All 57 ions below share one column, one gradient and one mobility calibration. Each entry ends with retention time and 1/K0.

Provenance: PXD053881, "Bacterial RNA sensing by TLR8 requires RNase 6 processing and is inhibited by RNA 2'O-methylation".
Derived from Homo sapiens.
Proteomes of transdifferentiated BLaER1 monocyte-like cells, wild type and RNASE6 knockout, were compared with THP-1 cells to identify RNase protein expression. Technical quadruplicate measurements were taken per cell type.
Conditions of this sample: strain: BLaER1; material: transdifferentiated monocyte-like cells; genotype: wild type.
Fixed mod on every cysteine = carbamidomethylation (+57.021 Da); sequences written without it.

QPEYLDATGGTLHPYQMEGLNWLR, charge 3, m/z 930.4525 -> 1/K0 0.961, RT 82.4 min
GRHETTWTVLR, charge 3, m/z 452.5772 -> 1/K0 0.756, RT 19.2 min
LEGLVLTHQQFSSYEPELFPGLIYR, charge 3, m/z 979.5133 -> 1/K0 1.046, RT 87.3 min
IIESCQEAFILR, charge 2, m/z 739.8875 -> 1/K0 0.986, RT 60.6 min
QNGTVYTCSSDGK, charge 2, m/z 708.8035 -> 1/K0 0.935, RT 10.4 min
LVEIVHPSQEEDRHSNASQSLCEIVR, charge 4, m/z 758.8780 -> 1/K0 0.879, RT 48.7 min
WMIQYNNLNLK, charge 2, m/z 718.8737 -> 1/K0 1.011, RT 71.0 min
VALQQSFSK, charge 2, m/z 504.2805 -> 1/K0 0.826, RT 23.5 min
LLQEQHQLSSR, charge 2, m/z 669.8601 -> 1/K0 0.943, RT 11.6 min
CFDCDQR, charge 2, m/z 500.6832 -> 1/K0 0.803, RT 8.0 min
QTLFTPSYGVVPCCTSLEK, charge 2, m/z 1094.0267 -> 1/K0 1.207, RT 71.7 min
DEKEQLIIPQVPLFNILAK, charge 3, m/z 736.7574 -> 1/K0 0.896, RT 91.9 min
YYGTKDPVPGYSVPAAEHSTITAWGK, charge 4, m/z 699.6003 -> 1/K0 0.935, RT 60.3 min
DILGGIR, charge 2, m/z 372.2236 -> 1/K0 0.743, RT 42.7 min
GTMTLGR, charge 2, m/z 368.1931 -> 1/K0 0.739, RT 10.9 min
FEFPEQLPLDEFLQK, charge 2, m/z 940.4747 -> 1/K0 1.113, RT 90.2 min
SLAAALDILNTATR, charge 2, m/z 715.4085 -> 1/K0 1.002, RT 82.9 min
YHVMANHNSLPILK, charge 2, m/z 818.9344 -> 1/K0 1.068, RT 37.2 min
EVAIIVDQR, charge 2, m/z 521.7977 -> 1/K0 0.851, RT 34.1 min
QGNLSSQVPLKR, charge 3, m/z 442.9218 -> 1/K0 0.756, RT 19.4 min
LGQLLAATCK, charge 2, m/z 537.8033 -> 1/K0 0.845, RT 32.6 min
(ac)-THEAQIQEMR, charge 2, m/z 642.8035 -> 1/K0 0.926, RT 18.3 min
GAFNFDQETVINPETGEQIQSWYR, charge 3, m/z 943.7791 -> 1/K0 0.974, RT 84.2 min
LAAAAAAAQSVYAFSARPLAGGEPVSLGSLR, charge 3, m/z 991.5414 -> 1/K0 1.140, RT 83.9 min
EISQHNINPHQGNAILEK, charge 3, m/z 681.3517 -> 1/K0 0.896, RT 24.2 min
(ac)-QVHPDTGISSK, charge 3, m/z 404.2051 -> 1/K0 0.753, RT 14.6 min
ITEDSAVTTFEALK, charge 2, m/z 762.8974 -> 1/K0 1.006, RT 66.5 min
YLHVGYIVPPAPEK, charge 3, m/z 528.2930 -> 1/K0 0.843, RT 52.8 min
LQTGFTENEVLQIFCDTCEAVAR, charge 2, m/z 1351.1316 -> 1/K0 1.354, RT 91.6 min
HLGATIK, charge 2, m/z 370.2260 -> 1/K0 0.755, RT 7.4 min
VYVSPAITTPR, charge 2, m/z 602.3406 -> 1/K0 0.932, RT 38.4 min
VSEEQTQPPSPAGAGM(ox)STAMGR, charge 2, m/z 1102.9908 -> 1/K0 1.176, RT 28.3 min
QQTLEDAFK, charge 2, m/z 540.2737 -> 1/K0 0.881, RT 35.3 min
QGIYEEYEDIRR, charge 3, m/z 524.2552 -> 1/K0 0.793, RT 41.8 min
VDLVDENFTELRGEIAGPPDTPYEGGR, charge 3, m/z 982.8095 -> 1/K0 0.995, RT 79.3 min
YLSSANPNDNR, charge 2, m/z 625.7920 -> 1/K0 0.922, RT 9.7 min
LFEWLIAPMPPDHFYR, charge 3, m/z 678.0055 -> 1/K0 0.854, RT 87.6 min
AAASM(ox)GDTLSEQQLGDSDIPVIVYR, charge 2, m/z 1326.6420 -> 1/K0 1.329, RT 75.4 min
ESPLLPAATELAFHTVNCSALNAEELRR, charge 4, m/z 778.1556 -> 1/K0 1.032, RT 84.2 min
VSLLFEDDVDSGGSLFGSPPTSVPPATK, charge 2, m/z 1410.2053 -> 1/K0 1.376, RT 86.5 min
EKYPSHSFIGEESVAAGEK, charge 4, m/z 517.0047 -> 1/K0 0.837, RT 30.7 min
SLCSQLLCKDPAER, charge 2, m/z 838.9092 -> 1/K0 1.088, RT 41.0 min
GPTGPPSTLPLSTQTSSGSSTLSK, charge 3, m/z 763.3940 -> 1/K0 0.934, RT 51.1 min
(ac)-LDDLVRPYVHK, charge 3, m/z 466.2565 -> 1/K0 0.752, RT 47.9 min
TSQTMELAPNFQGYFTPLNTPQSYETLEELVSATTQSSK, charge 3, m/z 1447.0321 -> 1/K0 1.229, RT 95.1 min
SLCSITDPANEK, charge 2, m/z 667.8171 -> 1/K0 0.943, RT 29.8 min
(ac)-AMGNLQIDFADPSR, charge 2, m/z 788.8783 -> 1/K0 1.011, RT 75.4 min
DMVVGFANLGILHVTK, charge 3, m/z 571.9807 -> 1/K0 0.857, RT 83.6 min
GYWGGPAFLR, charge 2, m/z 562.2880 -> 1/K0 0.890, RT 67.2 min
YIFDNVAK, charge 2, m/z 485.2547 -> 1/K0 0.822, RT 41.9 min
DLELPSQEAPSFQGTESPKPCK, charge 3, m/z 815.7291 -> 1/K0 0.918, RT 56.3 min
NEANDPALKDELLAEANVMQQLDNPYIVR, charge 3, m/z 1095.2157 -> 1/K0 1.035, RT 87.2 min
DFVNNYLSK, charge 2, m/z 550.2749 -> 1/K0 0.851, RT 50.4 min
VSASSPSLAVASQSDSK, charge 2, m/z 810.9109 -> 1/K0 1.054, RT 27.1 min
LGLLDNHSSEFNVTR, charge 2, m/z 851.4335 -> 1/K0 1.052, RT 54.8 min
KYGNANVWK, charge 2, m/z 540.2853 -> 1/K0 0.854, RT 11.7 min
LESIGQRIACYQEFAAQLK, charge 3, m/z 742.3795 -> 1/K0 0.899, RT 66.4 min